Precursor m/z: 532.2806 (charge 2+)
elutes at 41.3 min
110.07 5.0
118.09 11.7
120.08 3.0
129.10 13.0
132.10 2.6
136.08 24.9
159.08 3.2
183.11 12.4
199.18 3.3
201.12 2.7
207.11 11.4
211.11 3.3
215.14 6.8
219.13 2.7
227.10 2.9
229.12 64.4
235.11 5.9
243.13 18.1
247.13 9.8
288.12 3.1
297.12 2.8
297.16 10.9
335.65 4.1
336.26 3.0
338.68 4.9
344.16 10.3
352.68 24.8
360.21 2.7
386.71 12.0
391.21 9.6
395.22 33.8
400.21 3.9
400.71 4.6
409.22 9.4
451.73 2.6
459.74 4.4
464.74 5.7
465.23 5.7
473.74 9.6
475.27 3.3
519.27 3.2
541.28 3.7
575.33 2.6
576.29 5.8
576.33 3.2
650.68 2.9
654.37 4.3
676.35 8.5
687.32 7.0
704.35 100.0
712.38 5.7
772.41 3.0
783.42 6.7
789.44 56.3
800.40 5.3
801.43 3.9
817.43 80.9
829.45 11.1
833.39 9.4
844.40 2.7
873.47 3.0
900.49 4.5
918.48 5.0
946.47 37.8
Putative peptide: YARQGQIEV (99%)
Modified residues: none; Calculated monoisotopic mass: 1062.5458 Da; Precursor mass error: +0.8 ppm; Matched intensity: 75%; Cleavages seen: 8 of 8; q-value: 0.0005; Observed mass: 1062.547 Da
What each peak is:
110.07 5.0 ?
118.09 11.7 y1+
120.08 3.0 ?
129.10 13.0 ?
132.10 2.6 ?
136.08 24.9 imm(Y)
159.08 3.2 ?
183.11 12.4 ?
199.18 3.3 ?
201.12 2.7 ?
207.11 11.4 a2+
211.11 3.3 ?
215.14 6.8 internal IE-CO
219.13 2.7 ?
227.10 2.9 ?
229.12 64.4 y2-H2O+
235.11 5.9 b2+
243.13 18.1 internal IE
247.13 9.8 y2+
288.12 3.1 ?
297.12 2.8 ?
297.16 10.9 ?
335.65 4.1 ?
336.26 3.0 ?
338.68 4.9 ?
344.16 10.3 b6-NH3++
352.68 24.8 b6++
360.21 2.7 y3+
386.71 12.0 ?
391.21 9.6 b3+
395.22 33.8 ?
400.21 3.9 b7-H2O++
400.71 4.6 b7-NH3++
409.22 9.4 b7++
451.73 2.6 ?
459.74 4.4 ?
464.74 5.7 b8-H2O++
465.23 5.7 b8-NH3++
473.74 9.6 b8++
475.27 3.3 ?
519.27 3.2 b4+
541.28 3.7 ?
575.33 2.6 ?
576.29 5.8 b5+
576.33 3.2 ?
650.68 2.9 ?
654.37 4.3 ?
676.35 8.5 a6+
687.32 7.0 b6-NH3+
704.35 100.0 b6+
712.38 5.7 ?
772.41 3.0 ?
783.42 6.7 ?
789.44 56.3 a7+
800.40 5.3 b7-NH3+
801.43 3.9 ?
817.43 80.9 b7+
829.45 11.1 y7+
833.39 9.4 ?
844.40 2.7 ?
873.47 3.0 ?
900.49 4.5 y8+
918.48 5.0 a8+
946.47 37.8 b8+

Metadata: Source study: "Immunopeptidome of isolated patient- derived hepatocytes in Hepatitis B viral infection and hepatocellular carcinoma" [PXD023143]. The analysed material came from Homo sapiens. Sample details: extract: HLA-I bound peptides (immunoprecipitation). Protease treatment was omitted before the peptides were measured. Which instrument and fragmentation? Orbitrap Fusion Lumos and HCD.